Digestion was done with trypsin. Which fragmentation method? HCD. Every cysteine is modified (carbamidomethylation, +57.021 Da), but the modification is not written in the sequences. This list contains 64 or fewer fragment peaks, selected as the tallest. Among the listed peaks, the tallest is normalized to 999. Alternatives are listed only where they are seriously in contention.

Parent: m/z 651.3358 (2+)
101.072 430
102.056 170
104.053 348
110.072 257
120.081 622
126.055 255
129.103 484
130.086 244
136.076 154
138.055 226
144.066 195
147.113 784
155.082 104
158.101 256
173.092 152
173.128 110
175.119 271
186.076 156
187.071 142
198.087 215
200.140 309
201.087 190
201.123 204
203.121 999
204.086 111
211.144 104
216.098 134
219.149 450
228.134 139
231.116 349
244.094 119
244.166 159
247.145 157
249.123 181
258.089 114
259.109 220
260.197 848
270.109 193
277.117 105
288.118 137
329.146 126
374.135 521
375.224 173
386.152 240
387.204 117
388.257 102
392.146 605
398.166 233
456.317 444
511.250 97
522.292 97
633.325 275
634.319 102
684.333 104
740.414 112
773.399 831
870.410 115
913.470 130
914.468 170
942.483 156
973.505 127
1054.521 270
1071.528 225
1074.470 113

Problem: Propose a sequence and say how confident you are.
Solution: AEQSIPCQLQK
Estimated confidence: highly likely

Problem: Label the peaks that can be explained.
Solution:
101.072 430 Q immonium
102.056 170 E immonium
104.053 348 ?
110.072 257 ?
120.081 622 ?
126.055 255 ?
129.103 484 y1-H2O
130.086 244 y1-NH3
136.076 154 ?
138.055 226 ?
144.066 195 ?
147.113 784 y1
155.082 104 ?
158.101 256 ?
173.092 152 a2
173.128 110 ?
175.119 271 ?
186.076 156 ?
187.071 142 ?
198.087 215 ?
200.140 309 ?
201.087 190 b2
201.123 204 ?
203.121 999 ?
204.086 111 ?
211.144 104 ?
216.098 134 ?
219.149 450 ?
228.134 139 ?
231.116 349 ?
244.094 119 ?
244.166 159 ?
247.145 157 ?
249.123 181 ?
258.089 114 ?
259.109 220 ?
260.197 848 ?
270.109 193 ?
277.117 105 ?
288.118 137 ?
329.146 126 b3
374.135 521 ?
375.224 173 ?
386.152 240 ?
387.204 117 y6++
388.257 102 y3
392.146 605 ?
398.166 233 b4-H2O
456.317 444 ?
511.250 97 b5-H2O
522.292 97 ?
633.325 275 ?
634.319 102 ?
684.333 104 ?
740.414 112 ?
773.399 831 y6
870.410 115 ?
913.470 130 ?
914.468 170 ?
942.483 156 ?
973.505 127 ?
1054.521 270 ?
1071.528 225 ?
1074.470 113 ?

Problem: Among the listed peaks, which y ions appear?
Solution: y1, y3 and y6.

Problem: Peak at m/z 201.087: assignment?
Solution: The peak at m/z 201.087 belongs to b2, i.e. the first 2 residues (AE), charge 1+.